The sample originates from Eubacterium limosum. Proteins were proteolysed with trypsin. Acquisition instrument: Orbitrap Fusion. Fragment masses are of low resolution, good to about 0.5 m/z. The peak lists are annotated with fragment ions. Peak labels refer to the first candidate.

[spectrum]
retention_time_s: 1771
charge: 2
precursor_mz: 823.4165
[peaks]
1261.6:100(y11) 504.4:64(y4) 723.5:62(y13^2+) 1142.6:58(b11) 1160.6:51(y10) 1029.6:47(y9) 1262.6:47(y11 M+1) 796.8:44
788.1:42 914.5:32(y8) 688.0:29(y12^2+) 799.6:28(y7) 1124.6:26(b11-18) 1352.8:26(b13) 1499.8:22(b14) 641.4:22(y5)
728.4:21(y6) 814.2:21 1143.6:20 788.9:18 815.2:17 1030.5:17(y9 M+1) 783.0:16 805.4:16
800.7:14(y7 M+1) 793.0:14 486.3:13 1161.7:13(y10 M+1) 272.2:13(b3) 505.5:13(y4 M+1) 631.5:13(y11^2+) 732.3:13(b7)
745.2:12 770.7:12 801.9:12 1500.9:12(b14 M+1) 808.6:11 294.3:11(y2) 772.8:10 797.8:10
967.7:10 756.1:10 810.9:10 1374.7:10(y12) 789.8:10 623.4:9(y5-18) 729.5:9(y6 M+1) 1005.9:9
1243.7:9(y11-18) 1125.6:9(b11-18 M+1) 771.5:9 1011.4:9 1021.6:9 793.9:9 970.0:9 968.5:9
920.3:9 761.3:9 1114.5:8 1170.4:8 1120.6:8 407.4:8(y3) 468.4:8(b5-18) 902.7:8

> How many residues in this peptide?
It has 15 residues.

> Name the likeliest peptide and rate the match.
{"SLAITMDDASHPLFK": 0.99}

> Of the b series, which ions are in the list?
b3, b7, b11, b13 and b14.

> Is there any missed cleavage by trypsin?
Missed cleavages: none.

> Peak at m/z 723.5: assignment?
The ion observed at m/z 723.5 is y13^2+. It represents the last 13 residues (AITMDDASHPLFK), charge 2+.

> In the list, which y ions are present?
y2, y3, y4, y5, y6, y7, y8, y9, y10, y11, y12 and y13.